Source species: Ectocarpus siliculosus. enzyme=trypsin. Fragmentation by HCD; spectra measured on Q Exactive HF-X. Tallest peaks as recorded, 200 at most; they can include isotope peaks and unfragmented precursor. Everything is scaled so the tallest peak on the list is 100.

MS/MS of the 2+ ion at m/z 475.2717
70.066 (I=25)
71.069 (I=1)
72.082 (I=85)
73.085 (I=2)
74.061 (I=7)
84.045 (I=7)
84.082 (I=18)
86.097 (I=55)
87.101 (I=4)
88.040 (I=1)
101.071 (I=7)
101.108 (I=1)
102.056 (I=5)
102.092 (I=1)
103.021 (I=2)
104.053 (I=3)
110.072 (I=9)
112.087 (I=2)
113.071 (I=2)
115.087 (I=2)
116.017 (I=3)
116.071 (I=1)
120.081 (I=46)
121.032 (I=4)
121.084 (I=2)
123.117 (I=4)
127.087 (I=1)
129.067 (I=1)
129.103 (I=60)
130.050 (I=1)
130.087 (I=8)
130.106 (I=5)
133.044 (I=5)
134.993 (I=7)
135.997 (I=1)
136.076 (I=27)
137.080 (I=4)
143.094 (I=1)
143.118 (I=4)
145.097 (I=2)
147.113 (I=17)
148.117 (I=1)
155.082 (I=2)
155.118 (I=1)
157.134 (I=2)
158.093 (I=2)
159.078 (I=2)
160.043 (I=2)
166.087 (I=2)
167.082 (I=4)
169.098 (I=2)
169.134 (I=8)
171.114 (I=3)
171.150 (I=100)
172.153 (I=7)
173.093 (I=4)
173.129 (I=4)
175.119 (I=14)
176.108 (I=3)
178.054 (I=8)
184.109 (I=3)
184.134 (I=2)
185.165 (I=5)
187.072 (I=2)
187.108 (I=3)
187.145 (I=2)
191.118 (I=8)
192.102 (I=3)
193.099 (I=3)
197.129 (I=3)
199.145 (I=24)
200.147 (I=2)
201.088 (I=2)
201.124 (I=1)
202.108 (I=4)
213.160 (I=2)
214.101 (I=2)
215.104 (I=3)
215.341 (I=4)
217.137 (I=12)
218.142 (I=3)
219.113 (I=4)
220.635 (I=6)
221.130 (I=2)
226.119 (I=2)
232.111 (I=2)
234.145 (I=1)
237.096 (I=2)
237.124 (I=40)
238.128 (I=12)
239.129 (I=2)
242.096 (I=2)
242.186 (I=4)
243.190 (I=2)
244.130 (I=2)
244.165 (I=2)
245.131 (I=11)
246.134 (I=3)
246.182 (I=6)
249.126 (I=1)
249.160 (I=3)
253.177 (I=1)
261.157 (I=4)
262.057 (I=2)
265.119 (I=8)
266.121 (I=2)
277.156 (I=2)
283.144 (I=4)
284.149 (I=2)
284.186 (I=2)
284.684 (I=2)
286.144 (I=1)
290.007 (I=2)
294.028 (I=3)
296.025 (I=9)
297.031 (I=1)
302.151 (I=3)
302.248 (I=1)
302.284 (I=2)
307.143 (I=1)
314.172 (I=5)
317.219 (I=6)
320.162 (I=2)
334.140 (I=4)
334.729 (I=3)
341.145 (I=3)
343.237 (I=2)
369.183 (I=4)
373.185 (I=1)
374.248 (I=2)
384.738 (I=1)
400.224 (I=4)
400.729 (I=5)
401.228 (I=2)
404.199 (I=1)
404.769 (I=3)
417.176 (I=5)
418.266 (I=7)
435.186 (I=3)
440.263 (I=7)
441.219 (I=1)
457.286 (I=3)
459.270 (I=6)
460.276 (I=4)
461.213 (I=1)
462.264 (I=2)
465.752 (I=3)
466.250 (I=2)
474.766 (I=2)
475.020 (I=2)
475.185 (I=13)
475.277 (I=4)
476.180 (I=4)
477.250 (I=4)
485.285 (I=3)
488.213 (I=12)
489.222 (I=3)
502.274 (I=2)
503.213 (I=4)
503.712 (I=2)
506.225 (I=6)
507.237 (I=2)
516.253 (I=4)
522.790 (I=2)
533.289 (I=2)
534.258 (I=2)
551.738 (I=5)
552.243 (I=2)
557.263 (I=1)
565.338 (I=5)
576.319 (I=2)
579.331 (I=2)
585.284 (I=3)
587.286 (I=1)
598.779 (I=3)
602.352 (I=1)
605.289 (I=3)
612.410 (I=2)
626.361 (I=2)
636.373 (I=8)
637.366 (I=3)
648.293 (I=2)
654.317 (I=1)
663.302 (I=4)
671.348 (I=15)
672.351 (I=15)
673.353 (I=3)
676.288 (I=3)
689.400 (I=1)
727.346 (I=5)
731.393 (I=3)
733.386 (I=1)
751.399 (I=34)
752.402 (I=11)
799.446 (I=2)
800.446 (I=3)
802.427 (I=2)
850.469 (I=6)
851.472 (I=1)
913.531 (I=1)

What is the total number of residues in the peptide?
The peptide is 9 residues long.

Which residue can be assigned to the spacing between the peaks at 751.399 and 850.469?
The residue matching the gap of 99.070 is valine (V), residue mass 99.068.

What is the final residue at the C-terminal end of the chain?
Residue: lysine (K).

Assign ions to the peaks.
imm V: 72.08
imm V M+1: 73.09
imm T: 74.06
imm K-NH3: 84.08
imm D: 88.04
imm K: 101.11
imm F: 120.08
imm F M+1: 121.08
y1-H2O: 129.10
y1-NH3: 130.09
y1-H2O M+1: 130.11
y1: 147.11
y1 M+1: 148.12
a2: 171.15
a2 M+1: 172.15
b2: 199.15
b2 M+1: 200.15
y4-NH3++: 201.12
y2: 246.18
int(AFT-H2O): 302.15
b3: 314.17
y3: 317.22
int(AFT): 320.16
int(DAF): 334.14
y4: 418.27
int(DAFT): 435.19
y5: 565.34
y6: 636.37
y7-H2O: 733.39
y7: 751.40
y7 M+1: 752.40
y8: 850.47
y8 M+1: 851.47

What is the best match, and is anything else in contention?
VVDAFTAVK, firm

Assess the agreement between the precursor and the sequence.
The calculated m/z comes out at 475.2713, for an error of +0.9 ppm.

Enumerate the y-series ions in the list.
y1, y2, y3, y4, y5, y6, y7 and y8.